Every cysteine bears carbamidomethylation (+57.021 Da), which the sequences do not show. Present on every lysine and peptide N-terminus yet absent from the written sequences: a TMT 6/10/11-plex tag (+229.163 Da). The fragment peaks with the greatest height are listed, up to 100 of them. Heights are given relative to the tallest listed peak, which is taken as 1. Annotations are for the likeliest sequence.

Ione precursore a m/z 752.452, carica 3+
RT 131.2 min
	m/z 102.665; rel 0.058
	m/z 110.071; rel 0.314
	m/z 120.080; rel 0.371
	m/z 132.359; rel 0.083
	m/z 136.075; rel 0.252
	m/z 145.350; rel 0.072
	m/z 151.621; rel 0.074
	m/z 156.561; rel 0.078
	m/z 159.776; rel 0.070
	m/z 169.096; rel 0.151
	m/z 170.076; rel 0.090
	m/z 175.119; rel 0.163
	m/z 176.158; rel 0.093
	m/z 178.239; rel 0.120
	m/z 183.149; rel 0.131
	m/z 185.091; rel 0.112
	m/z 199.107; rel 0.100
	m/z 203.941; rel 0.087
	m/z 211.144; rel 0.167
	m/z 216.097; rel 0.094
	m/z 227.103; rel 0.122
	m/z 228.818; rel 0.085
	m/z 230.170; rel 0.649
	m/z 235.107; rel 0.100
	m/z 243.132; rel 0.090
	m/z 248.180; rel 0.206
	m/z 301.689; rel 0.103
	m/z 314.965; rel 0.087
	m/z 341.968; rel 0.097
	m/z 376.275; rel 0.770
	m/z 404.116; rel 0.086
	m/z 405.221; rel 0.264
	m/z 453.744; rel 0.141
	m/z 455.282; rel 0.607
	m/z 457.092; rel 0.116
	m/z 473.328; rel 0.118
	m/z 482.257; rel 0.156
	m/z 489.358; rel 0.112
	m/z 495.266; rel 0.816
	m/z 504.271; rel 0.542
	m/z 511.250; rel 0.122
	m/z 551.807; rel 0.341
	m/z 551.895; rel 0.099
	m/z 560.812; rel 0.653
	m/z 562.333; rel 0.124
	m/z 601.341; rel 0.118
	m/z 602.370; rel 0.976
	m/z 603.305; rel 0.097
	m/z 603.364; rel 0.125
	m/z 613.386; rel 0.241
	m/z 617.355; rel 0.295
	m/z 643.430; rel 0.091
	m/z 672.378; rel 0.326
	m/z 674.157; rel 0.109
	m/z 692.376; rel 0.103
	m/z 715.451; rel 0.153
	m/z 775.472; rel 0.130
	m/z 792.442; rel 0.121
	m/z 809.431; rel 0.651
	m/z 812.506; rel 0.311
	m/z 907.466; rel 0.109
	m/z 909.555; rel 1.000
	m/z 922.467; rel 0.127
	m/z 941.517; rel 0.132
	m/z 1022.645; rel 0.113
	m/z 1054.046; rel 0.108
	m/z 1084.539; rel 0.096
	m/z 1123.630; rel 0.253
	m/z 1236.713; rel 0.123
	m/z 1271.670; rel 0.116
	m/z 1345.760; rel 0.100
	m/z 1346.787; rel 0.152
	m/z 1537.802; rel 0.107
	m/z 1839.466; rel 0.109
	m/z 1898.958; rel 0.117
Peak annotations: 376.275: y1 +K; 602.370: y3 +PE; 301.689: y3(2+); 715.451: y4 +L; 812.506: y5 +P; 909.555: y6 +P; 455.282: y6(2+); 1022.645: y7 +I; 601.341: b3 +LEE; 672.378: b4 +A; 809.431: b5 +H; 405.221: b5(2+); 453.744: b6(2+) +P; 504.271: b7(2+) +T; 560.812: b8(2+) +L; 617.355: b9(2+) +I; 1346.787: b10 +I; 495.266: b7-H2O(2+); 551.807: b8-H2O(2+); 183.149: IP-CO internal; 199.107: PT internal; 211.144: IP internal; 227.103: PE internal; 110.071: immonium H; 230.170: tag ion
Candidate: LEEAHPTLIIPPLPEK
Estimated confidence: firm
Mods: only the fixed ones
Cleavages seen: 12 of 15
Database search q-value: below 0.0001
Taxon: Felis catus
Precursor neutral mass: 2254.334 Da

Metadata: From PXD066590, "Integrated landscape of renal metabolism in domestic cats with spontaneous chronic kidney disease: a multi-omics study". The biological material was derived from Felis catus. Cleavage enzyme: trypsin. What were the spectra measured on? Orbitrap Fusion Lumos.